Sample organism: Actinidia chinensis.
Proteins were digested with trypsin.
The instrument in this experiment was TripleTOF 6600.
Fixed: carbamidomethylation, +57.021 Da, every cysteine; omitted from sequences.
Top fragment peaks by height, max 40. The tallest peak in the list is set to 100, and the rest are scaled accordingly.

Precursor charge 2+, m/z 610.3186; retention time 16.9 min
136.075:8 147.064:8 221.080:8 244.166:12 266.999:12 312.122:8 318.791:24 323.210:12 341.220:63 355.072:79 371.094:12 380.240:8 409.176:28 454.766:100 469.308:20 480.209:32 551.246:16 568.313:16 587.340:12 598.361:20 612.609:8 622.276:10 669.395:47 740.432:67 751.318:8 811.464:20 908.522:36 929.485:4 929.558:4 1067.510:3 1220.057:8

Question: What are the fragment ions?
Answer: 244.166 -> y2 | 341.220 -> y3 | 469.308 -> y4 | 598.361 -> y5 | 669.395 -> y6 | 740.432 -> y7 | 811.464 -> y8 | 908.522 -> y9 | 454.766 -> y9(2+) | 312.122 -> b3 | 409.176 -> b4 | 480.209 -> b5 | 551.246 -> b6 | 622.276 -> b7 | 751.318 -> b8 | 323.210 -> y3-H2O | 568.313 -> int. PAAAEK

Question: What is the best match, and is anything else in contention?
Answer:
* (pyro)-QAEPAAAEKPPK (confidence 0.99)

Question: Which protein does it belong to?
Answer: 60S ribosomal protein L6 (CEY00_Acc21009, A0A2R6Q5N9), residues 52 to 63.